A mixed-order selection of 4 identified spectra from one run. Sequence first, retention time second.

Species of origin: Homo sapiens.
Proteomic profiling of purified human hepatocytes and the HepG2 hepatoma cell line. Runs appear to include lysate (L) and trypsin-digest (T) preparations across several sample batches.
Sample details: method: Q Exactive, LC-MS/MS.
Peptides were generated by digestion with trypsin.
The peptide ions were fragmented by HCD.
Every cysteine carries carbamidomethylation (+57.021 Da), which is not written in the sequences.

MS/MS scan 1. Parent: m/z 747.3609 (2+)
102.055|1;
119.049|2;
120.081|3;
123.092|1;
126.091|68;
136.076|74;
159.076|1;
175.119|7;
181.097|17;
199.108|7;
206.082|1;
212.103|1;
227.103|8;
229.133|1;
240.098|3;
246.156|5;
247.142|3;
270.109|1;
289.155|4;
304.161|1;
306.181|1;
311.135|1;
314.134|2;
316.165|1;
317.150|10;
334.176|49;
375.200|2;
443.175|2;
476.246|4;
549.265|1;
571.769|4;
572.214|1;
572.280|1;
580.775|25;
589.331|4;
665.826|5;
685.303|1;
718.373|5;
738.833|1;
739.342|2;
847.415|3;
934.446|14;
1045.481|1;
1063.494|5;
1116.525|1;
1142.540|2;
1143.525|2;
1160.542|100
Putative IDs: {"(ac)-YKPESEELTAER": 0.98}
Assigned peaks:
y1	175.119
y2	304.161
y3	375.200
y4	476.246
y5	589.331
y6	718.373
y7	847.415
y8	934.446
y9	1063.494
y10	1160.542
y10++	580.775
b1	206.082
b2	334.176
y9-H2O	1045.481
y10-H2O	1142.540
y10-NH3	1143.525
y10-H2O++	571.769
b2-H2O	316.165
b2-NH3	317.150
a2	306.181
int(PE-CO)	199.108
int(PE)	227.103
int(PES)	314.134
int(PESE)	443.175
int(PESEEL)	685.303
imm(E)	102.055
imm(Y)	136.076
RT (min): 68.9

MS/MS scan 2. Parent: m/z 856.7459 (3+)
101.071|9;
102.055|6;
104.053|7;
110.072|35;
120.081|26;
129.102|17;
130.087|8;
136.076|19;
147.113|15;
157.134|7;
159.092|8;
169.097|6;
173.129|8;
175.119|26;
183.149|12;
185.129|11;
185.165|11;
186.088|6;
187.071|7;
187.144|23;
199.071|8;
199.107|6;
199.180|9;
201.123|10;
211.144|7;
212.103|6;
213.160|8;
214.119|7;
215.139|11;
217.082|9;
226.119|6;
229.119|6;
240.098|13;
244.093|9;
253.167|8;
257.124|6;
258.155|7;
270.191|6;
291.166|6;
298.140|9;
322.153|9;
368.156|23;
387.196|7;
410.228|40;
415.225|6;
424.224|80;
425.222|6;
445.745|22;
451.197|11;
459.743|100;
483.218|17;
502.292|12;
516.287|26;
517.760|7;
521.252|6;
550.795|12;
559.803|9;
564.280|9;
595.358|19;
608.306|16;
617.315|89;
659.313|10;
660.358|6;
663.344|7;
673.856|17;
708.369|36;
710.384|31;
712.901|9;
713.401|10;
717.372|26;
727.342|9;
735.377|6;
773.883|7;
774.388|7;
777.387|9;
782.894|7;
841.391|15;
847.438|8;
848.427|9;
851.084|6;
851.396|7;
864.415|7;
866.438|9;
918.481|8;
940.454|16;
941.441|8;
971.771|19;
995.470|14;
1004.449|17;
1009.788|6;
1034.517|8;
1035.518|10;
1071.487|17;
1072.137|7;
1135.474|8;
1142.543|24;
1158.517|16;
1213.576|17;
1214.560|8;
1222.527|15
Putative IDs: {"LRIPDDHAISDLSMYNYIEM(ox)R": 0.99}
Assigned peaks:
y1	175.119
y2	322.153
y3	451.197
y4	564.280
y5	727.342
y6	841.391
y7	1004.449
y8	1135.474
y9	1222.527
b2	270.191
b5	595.358
b6	710.384
b7	847.438
b7++	424.224
b8	918.481
b8++	459.743
b9++	516.287
b10++	559.803
b11++	617.315
b12++	673.856
b13++	717.372
b14++	782.894
b15++	864.415
y2-CH4SO	258.155
y3-CH4SO	387.196
y5-CH4SO	663.344
y6-CH4SO	777.387
y7-CH4SO	940.454
y8-CH4SO	1071.487
y9-CH4SO	1158.517
b2-NH3	253.167
b7-H2O++	415.225
b10-H2O++	550.795
b11-H2O++	608.306
b13-H2O++	708.369
b14-H2O++	773.883
b14-NH3++	774.388
int(AI-CO)	157.134
int(IS-CO)	173.129
int(IP-CO)	183.149
int(AI)	185.129
int(IS)	201.123
int(IP)	211.144
int(DL)	229.119
imm(E)	102.055
imm(M)	104.053
imm(H)	110.072
imm(Y)	136.076
RT (min): 155.8

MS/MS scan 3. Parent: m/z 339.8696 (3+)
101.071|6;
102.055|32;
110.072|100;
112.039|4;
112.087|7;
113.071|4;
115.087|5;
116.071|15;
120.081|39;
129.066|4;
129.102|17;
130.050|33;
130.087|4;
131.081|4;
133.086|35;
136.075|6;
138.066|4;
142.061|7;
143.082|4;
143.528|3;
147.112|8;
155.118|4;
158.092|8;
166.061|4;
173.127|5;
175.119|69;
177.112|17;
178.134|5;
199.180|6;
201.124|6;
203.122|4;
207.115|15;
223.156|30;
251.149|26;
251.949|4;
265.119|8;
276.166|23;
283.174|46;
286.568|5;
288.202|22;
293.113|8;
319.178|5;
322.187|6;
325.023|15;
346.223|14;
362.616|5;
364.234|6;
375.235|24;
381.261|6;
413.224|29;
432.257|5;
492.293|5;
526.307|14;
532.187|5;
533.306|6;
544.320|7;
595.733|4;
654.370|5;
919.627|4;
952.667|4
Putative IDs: {"HILQIHTR": 0.99}
Assigned peaks:
y1	175.119
y2	276.166
y3	413.224
y3++	207.115
y4	526.307
y5	654.370
b2	251.149
b3	364.234
b4	492.293
y1-NH3	158.092
y5-NH3++	319.178
y7-NH3++	432.257
b3-H2O	346.223
a2	223.156
imm(Q)	101.071
imm(H)	110.072
imm(R-NH3)	112.087
RT (min): 37.6

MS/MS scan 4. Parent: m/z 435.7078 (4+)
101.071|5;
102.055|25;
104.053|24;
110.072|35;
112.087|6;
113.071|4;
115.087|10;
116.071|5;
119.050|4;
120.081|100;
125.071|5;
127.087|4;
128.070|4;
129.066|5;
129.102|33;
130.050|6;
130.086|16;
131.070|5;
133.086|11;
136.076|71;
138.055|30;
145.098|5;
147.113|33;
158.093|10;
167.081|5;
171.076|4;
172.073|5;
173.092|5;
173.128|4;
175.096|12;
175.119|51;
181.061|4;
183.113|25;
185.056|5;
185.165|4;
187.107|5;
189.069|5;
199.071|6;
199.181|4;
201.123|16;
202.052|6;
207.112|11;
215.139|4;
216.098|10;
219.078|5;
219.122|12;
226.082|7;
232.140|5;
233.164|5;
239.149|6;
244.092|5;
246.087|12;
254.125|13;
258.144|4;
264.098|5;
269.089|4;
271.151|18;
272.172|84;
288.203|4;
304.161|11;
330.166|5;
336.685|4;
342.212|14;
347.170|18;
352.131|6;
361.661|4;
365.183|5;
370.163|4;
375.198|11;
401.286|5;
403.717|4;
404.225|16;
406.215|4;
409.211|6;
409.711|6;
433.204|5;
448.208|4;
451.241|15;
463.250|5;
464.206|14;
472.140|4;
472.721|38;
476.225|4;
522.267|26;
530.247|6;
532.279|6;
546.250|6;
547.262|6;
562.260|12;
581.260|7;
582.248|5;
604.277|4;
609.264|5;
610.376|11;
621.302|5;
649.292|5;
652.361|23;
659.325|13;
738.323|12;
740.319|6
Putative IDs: {"NRYQSFGNNHFAER": 0.99}
Assigned peaks:
y1	175.119
y2	304.161
y3	375.198
y4	522.267
y5	659.325
y5++	330.166
y8++	472.721
y9++	546.250
b2	271.151
y1-NH3	158.093
y8-NH3++	464.206
y10-NH3++	581.260
b2-NH3	254.125
a3	406.215
imm(Q)	101.071
imm(E)	102.055
imm(H)	110.072
imm(R-NH3)	112.087
imm(F)	120.081
imm(Y)	136.076
RT (min): 51.8